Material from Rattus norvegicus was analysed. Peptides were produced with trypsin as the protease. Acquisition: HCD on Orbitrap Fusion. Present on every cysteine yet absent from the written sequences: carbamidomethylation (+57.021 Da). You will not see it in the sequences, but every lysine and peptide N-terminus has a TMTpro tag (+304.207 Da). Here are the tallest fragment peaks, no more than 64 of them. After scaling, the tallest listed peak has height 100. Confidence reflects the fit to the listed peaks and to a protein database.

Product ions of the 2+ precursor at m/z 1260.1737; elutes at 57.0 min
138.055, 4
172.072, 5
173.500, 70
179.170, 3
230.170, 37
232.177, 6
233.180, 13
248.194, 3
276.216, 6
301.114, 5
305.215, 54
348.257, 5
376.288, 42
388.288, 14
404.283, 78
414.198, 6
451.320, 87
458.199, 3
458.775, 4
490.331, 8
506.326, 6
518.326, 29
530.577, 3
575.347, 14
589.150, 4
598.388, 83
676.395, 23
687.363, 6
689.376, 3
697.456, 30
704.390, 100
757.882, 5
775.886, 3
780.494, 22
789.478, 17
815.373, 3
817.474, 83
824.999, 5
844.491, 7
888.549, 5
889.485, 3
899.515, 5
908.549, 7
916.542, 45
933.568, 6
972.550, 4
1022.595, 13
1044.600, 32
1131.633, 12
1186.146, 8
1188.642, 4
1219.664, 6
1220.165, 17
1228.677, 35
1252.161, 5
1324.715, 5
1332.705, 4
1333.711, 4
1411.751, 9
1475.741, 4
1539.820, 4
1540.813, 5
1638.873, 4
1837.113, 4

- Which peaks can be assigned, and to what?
  451.320 = y1 +K; 598.388 = y2 +F; 697.456 = y3 +V; 844.491 = y4 +M[Oxidation]; 972.550 = y5 +Q; 1475.741 = y10; 404.283 = b1 +V; 518.326 = b2 +N; 575.347 = b3 +G; 704.390 = b4 +E; 817.474 = b5 +I; 916.542 = b6 +V; 1044.600 = b7 +Q; 1131.633 = b8 +S; 1332.705 = b10 +SN; 780.494 = y4-CH4SO; 908.549 = y5-CH4SO; 1022.595 = y6-CH4SO; 1324.715 = y9-CH4SO; 1411.751 = y10-CH4SO; 1638.873 = y12-CH4SO; 687.363 = b4-NH3; 899.515 = b6-NH3; 376.288 = a1; 490.331 = a2; 676.395 = a4; 789.478 = a5; 888.549 = a6; 172.072 = int(NG); 301.114 = int(NGE); 414.198 = int(NGEI); 458.199 = int(NTNQ); 305.215 = cleaved tag; 1333.711 = b10 M+1

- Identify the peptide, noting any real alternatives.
  VNGEIVQSSNTNQM[Oxidation]VFK 0.99

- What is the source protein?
  Oxaloacetate tautomerase Fahd2a, mitochondrial (Fahd2a, B2RYW9), residues 238 to 254.

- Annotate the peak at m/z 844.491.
  m/z 844.491 = y4; the last 4 residues (MVFK), charge 1+.

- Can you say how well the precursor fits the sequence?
  -0.7 ppm, based on a calculated m/z of 1260.1746.